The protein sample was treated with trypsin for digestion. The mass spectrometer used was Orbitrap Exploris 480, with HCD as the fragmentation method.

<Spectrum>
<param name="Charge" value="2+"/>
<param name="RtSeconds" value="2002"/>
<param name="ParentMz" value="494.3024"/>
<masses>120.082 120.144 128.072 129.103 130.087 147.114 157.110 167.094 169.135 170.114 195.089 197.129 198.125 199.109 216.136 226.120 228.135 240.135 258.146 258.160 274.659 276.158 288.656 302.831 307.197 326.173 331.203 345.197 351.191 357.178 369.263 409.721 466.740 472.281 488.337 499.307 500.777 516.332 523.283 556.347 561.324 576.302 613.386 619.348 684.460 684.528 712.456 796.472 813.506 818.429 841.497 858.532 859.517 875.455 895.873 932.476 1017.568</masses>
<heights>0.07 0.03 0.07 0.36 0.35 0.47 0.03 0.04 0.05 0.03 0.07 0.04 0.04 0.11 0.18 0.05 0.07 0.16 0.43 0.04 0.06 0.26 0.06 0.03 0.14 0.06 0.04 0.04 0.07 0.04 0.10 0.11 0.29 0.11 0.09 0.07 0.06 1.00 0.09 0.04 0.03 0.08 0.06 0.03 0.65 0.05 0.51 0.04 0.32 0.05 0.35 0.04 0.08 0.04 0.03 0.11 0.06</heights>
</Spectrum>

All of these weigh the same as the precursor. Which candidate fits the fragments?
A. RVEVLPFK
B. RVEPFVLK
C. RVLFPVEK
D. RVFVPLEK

C = RVLFPVEK.

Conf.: confident
Annotation: 147.114 = y1 | 276.158 = y2 | 472.281 = y4 | 619.348 = y5 | 369.263 = b3 | 516.332 = b4 | 613.386 = b5 | 307.197 = b5 2+ | 712.456 = b6 | 841.497 = b7 | 129.103 = y1-H2O | 130.087 = y1-NH3 | 258.146 = y2-H2O | 499.307 = b4-NH3 | 488.337 = a4 | 684.460 = a6 | 813.506 = a7 | 169.135 = internal-PV-CO | 197.129 = internal-PV | 326.173 = internal-PVE | 120.082 = immonium F